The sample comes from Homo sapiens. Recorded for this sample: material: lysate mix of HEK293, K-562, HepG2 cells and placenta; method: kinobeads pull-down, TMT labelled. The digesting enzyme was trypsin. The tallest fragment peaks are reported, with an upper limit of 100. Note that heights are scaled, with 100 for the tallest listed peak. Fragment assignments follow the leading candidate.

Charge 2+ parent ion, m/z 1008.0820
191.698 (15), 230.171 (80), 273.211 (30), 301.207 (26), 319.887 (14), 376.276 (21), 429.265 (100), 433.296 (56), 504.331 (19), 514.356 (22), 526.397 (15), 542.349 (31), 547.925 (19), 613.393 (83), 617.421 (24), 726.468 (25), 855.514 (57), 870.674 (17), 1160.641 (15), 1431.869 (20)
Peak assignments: 376.276 y1; 433.296 y2; 504.331 y3; 617.421 y4; 1160.641 y9; 301.207 b1; 429.265 b2; 542.349 b3; 613.393 b4; 726.468 b5; 855.514 b6; 273.211 a1; 514.356 a3; 230.171 tag ion
Putative IDs:
1. (tmt)-AQIALEEASQQLAGK(tmt) [99%]
Modifications: a TMT 6/10/11-plex tag on the N-terminus and a TMT 6/10/11-plex tag on K15
Chemical formula: C82[13C]8H153N21[15N]2O28
Share of listed intensity explained: 85%
Protein: Mitogen-activated protein kinase 6 (MAPK6, Q16659)
Location: 503-517
Protein's organism: Homo sapiens
Observed mass: 2014.149 Da